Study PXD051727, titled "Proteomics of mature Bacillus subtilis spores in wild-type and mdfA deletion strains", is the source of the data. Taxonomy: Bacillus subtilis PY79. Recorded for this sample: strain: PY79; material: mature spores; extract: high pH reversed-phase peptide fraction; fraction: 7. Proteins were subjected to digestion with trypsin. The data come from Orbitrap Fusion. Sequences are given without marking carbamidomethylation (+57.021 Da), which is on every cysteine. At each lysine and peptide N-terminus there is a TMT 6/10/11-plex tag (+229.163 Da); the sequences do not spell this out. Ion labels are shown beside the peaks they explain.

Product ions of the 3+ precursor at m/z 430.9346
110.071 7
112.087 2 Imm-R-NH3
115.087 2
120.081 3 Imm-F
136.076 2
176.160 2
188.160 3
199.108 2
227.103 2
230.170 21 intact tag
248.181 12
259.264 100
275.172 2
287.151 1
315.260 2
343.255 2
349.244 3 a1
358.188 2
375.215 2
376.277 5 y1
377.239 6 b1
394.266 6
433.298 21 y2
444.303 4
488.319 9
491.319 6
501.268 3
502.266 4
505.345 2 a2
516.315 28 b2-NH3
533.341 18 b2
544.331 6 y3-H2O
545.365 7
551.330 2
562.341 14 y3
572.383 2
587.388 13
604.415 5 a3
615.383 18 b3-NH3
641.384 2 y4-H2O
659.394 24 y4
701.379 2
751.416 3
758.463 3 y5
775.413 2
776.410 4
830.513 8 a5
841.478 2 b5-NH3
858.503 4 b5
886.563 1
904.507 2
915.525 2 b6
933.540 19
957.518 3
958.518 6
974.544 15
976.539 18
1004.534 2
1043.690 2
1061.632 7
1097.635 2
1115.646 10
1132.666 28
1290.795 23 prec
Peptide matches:
  FRVPEGK - 0.99
Modifications: only the fixed ones; Calculated monoisotopic mass: 1289.7862 Da; Share of listed intensity explained: 40%; Backbone bonds with an ion: 6 of 6; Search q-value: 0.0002; Organism: Bacillus subtilis; Precursor neutral mass: 1289.782 Da